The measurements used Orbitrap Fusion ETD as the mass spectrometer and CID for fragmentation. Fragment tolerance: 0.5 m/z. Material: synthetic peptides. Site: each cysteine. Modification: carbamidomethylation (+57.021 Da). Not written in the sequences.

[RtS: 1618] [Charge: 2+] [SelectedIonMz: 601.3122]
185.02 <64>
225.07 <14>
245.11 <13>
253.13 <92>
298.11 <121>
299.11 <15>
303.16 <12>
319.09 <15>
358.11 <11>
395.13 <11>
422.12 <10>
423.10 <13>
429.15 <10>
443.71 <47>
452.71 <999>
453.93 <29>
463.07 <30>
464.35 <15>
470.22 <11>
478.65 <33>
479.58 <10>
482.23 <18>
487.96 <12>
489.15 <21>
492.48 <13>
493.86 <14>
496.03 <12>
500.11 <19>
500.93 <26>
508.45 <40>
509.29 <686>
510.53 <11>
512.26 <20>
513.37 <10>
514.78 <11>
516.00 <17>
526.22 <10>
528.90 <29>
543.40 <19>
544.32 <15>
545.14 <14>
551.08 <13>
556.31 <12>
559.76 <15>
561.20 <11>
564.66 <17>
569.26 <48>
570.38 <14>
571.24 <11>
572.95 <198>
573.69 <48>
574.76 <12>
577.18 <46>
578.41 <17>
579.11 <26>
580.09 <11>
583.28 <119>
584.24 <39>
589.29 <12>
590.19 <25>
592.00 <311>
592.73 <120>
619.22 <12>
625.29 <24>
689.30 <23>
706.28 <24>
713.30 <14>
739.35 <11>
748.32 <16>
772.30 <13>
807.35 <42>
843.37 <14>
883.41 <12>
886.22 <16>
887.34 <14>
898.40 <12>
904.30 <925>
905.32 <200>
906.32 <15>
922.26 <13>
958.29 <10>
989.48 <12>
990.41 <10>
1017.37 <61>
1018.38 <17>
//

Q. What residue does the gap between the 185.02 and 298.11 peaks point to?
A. The two peaks differ by 113.09; this matches leucine or isoleucine (L/I), residue mass 113.08.

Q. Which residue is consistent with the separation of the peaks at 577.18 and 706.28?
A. The gap equals 129.10 and corresponds to glutamate (E), which has a residue mass of 129.04.

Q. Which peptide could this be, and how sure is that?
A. LALPTENGSGSR
Certainty: confident

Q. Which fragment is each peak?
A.
185.02: b2+
298.11: b3+
443.71: y9-H2O++
452.71: y9++
463.07: y5+
509.29: y10++
577.18: y6+
592.00: precursor-H2O++
625.29: b6+
689.30: y7-NH3+
706.28: y7+
807.35: y8+
904.30: y9+
905.32: y9+ isotope
1017.37: y10+
1018.38: y10+ isotope

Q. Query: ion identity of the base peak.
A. m/z 452.71: y9++, the last 9 residues (PTENGSGSR), charge 2+.

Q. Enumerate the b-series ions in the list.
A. b2, b3 and b6.

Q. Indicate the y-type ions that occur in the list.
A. y5, y6, y7, y8, y9 and y10.

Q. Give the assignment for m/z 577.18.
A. It is y6+ at m/z 577.18: the last 6 residues (NGSGSR), charge 1+.